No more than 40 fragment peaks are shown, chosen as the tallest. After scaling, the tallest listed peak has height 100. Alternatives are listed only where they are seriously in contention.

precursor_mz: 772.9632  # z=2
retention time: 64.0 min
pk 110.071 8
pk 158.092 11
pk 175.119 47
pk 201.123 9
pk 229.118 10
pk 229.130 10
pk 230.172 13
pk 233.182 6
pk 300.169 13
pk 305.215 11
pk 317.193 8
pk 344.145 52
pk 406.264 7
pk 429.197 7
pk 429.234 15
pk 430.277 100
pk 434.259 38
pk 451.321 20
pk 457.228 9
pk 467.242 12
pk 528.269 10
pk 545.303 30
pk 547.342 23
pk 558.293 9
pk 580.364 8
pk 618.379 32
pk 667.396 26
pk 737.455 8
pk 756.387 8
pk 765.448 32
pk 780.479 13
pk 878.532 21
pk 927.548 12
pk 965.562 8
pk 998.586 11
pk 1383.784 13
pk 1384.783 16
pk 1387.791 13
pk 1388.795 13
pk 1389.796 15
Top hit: (+304.21)-EIAFLSEK(+304.21) [very strong, 99%]
Formula: C59[13C]14H119N11[15N]4O20
Calculated monoisotopic mass: 1543.9107 Da
Error: +0.7 ppm
Share of listed intensity explained: 37%
Taxon: Homo sapiens
Measured neutral mass: 1543.912 Da
Order not shown by the fragments: none
Labelled peaks: {"434.26": "b1", "618.38": "b3", "765.45": "b4", "667.40": "y3", "547.34": "b2", "878.53": "b5", "451.32": "y1", "780.48": "y4", "927.55": "y5", "305.22": "cleaved tag", "998.59": "y6", "580.36": "y2", "737.46": "a4", "965.56": "b6", "406.26": "a1"}

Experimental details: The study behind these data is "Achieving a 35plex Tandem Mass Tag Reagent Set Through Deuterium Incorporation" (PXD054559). The origin of the sample is Homo sapiens. Recorded for this sample: material: cells. Proteolysis was carried out with trypsin. MS2 fragmentation method: HCD.